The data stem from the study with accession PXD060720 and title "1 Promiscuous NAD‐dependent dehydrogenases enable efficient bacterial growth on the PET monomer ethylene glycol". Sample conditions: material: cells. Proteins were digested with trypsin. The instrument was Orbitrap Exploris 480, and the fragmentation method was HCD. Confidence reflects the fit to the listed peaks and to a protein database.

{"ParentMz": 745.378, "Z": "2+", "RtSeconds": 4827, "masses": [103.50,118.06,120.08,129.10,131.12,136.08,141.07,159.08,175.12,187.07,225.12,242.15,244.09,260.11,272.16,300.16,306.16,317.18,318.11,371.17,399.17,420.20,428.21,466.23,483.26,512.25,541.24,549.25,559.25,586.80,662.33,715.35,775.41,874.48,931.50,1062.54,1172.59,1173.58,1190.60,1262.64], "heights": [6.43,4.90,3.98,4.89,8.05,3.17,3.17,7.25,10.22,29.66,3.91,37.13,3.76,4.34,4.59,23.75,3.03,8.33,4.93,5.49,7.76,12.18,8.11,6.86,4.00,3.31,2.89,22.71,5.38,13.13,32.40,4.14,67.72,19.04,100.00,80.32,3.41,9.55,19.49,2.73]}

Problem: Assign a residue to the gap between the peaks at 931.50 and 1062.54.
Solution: For a gap of 131.04, the match is methionine (M), with residue mass 131.04.

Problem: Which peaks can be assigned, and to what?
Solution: y1 +R at 175.12, y2 +M at 306.16, y3 +N at 420.20, y4 +E at 549.25, y5 +I at 662.33, y6 +L at 775.41, y7 +V at 874.48, y8 +G at 931.50, y9 +M at 1062.54, y10 +Q at 1190.60, b2 +GE at 187.07, b3 +L at 300.16, b4 +Q at 428.21, b5 +M at 559.25, b7 +GV at 715.35, y10-H2O at 1172.59, y10-NH3 at 1173.58, y10-H2O²⁺ at 586.80, b5-H2O at 541.24, a2 at 159.08, a3 at 272.16, internal LQ at 242.15, internal EN at 244.09, internal QM at 260.11

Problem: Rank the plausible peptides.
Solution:
1. GELQMGVLIENMR 0.99

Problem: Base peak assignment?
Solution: What appears at m/z 931.50 is y8, namely the last 8 residues (GVLIENMR), charge 1+.

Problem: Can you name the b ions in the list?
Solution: b2, b3, b4, b5 and b7.